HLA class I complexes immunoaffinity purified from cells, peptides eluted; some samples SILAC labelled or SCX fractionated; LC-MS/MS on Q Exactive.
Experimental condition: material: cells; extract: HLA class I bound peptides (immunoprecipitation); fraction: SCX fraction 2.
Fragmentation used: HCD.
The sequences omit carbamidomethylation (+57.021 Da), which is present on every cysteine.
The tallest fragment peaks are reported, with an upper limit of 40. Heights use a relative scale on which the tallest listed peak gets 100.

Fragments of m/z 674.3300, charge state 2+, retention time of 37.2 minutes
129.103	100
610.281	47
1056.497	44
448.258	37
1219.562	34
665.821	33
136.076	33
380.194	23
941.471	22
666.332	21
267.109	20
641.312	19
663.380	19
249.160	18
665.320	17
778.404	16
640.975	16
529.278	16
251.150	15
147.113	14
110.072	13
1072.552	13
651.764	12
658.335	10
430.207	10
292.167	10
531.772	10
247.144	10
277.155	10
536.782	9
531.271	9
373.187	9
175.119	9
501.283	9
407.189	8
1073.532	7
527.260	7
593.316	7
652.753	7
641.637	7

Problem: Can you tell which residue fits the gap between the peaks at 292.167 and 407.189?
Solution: The residue mass of aspartate (D) is 115.027, which matches the gap of 115.022.

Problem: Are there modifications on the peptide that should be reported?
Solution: No.

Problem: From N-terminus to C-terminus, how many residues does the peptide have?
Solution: It has 11 residues.

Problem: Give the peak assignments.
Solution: 129.103 (y1-H2O) | 136.076 (Imm-Y) | 147.113 (y1) | 292.167 (b2) | 407.189 (b3) | 610.281 (y10^2) | 663.380 (y6) | 665.821 (precursor-NH3^2) | 778.404 (y7) | 941.471 (y8) | 1056.497 (y9) | 1219.562 (y10)

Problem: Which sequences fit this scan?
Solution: KYDYDSSSVRK (confidence 0.99)

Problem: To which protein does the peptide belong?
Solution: Protein Niban 2 (NIBAN2, Q96TA1), residues 479 to 489.

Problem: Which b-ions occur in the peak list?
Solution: b2 and b3.

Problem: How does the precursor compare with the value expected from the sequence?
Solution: Error in ppm: -0.9 (calculated m/z 674.3306).

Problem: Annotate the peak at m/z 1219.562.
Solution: m/z 1219.562 is y10: the last 10 residues (YDYDSSSVRK), charge 1+.